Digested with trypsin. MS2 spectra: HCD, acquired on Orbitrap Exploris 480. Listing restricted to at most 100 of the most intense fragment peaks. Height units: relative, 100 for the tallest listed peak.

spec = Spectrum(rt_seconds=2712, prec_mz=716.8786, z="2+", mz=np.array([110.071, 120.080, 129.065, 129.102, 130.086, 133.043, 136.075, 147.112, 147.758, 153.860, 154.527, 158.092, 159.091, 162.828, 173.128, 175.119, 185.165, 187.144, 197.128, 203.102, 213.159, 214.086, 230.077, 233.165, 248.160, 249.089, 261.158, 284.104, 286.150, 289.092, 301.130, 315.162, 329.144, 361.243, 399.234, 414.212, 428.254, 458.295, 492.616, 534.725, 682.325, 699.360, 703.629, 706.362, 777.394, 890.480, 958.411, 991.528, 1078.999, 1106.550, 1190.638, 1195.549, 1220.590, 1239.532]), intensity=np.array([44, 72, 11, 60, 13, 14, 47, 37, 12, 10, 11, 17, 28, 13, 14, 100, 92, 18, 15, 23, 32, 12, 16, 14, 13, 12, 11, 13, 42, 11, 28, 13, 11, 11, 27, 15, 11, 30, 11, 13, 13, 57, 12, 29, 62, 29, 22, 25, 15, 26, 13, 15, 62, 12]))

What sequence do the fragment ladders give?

With a charge of 2+, the precursor at m/z 716.8786 amounts to 1431.743 Da as a neutral molecule.

y ladder as read from the C-terminus, with water plus a proton (19.018) as the base:
y1 147.112: +128.094 = K
y2 248.160: +101.048 = T
y3 361.243: +113.083 = L/I
y? 706.362: +345.119 = an open gap
y? 777.394: +71.032 = A
y? 890.480: +113.086 = L/I
y? 991.528: +101.048 = T
y? 1106.550: +115.022 = D
y? 1220.590: +114.040 = N
Interval from the last y ion to the full peptide (MH+): 212.16 = tentatively L/I + V, order unknown

What the steps support is {212.16}NDTLA{345.119}LTK; they leave the rest open. Any L could be I.

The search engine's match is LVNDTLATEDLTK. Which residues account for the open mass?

212.16 Da is LV, whose residues add up to 212.152.
345.119 Da is TED, whose residues add up to 345.117.
Calculated mass 1431.746 Da; observed 1431.743 Da.

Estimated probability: 99%
Peak assignments: 129.102 (y1-H2O); 130.086 (y1-NH3); 147.112 (y1); 185.165 (a2); 213.159 (b2); 248.160 (y2); 329.144 (VND internal); 361.243 (y3); 706.362 (y6); 777.394 (y7); 890.480 (y8); 991.528 (y9); 1106.550 (y10); 1220.590 (y11)